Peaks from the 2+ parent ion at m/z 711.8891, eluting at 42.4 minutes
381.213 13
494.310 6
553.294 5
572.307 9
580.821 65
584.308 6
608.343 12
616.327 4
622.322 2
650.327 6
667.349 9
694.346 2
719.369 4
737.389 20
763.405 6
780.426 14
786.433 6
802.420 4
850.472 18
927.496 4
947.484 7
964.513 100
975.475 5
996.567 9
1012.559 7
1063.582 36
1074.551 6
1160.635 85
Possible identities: {"YVPVNLENIFSK": 0.99}
Formula: C67H103N15O19 | Theoretical neutral mass: 1421.7555 Da | Precursor error: +5.7 ppm | Bonds covered: 7 of 11 | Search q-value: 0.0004 | Measured neutral mass: 1421.764 Da | Stretches of unproven order: Y1-V2, N8-I9, F10-K12
Identified fragments:
381.213 13 y3
494.310 6 unassigned
553.294 5 unassigned
572.307 9 y10-NH3^2
580.821 65 y10^2
584.308 6 unassigned
608.343 12 y5
616.327 4 unassigned
622.322 2 unassigned
650.327 6 unassigned
667.349 9 unassigned
694.346 2 unassigned
719.369 4 y6-H2O
737.389 20 y6
763.405 6 unassigned
780.426 14 unassigned
786.433 6 unassigned
802.420 4 unassigned
850.472 18 y7
927.496 4 unassigned
947.484 7 y8-NH3
964.513 100 y8
975.475 5 unassigned
996.567 9 unassigned
1012.559 7 unassigned
1063.582 36 y9
1074.551 6 unassigned
1160.635 85 y10

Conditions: Sample species: Arabidopsis thaliana. Experimental condition: strain: Col-0; time: 2.5 weeks growth; medium: soil, 16 hour photoperiod. Proteolysis: trypsin. Spectra from Q Exactive.